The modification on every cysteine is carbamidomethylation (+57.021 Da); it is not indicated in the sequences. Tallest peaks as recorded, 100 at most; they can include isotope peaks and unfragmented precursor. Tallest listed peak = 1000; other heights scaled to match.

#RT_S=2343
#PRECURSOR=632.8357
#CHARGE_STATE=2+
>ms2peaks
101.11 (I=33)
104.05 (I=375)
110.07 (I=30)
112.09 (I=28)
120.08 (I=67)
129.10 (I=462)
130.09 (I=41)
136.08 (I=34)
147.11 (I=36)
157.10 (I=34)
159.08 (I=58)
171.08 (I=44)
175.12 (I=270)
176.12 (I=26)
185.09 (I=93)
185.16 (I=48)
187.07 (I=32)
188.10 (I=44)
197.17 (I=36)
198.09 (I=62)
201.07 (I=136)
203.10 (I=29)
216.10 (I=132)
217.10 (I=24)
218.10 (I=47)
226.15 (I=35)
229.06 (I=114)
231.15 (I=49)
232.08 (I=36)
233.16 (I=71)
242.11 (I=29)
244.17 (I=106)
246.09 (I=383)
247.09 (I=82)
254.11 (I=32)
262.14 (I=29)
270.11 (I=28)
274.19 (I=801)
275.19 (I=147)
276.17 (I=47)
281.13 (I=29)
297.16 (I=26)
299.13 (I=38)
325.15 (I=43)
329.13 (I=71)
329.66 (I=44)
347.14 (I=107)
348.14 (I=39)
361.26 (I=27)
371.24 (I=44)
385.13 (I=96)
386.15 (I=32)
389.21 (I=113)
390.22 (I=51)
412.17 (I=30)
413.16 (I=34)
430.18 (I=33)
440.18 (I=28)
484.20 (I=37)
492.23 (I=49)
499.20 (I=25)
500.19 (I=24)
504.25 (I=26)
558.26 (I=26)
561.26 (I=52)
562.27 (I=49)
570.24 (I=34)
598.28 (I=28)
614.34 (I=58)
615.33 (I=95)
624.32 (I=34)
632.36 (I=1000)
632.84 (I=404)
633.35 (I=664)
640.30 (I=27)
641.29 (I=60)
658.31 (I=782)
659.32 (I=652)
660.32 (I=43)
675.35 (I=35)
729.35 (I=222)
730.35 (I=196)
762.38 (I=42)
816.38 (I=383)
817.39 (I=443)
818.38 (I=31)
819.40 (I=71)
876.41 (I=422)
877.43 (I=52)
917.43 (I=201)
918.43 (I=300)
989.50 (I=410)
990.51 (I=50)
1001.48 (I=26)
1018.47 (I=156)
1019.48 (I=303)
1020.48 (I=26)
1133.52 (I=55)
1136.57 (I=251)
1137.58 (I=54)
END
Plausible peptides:
1. KFIGGSGQVSER	99%
Chemical formula: C54H89N17O18; Calculated mass: 1263.6571 Da; Share of listed intensity explained: 30%; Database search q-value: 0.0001; Protein match: Amine oxidase [flavin-containing] B (Maob, Q8BW75); Precursor neutral mass: 1263.657 Da; Order not fixed by the main ion series: G7-E11
Assigned peaks:
mz,ion
101.11,a1
112.09,immonium R-NH3
120.08,immonium F
175.12,y1
176.12,y1 isotope
276.17,b2
329.66,y6-NH3++
361.26,a3
371.24,b3-H2O
624.32,precursor-NH3++
632.84,precursor++
658.31,y6-NH3
659.32,y6-NH3 isotope
660.32,y6-NH3 2nd isotope
675.35,y6
762.38,y7
819.40,y8
876.41,y9
877.43,y9 isotope
989.50,y10
990.51,y10 isotope
1136.57,y11
Looks chimeric with: MNTTSAPGDDVR/2 at m/z 632.28, with b2 246.09, y2 274.19, b3 347.14, y5 561.26, y7 729.35, y8 816.38, y9 917.43

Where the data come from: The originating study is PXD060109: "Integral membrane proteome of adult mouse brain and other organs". Biological source: Mus musculus. Proteins were digested with trypsin.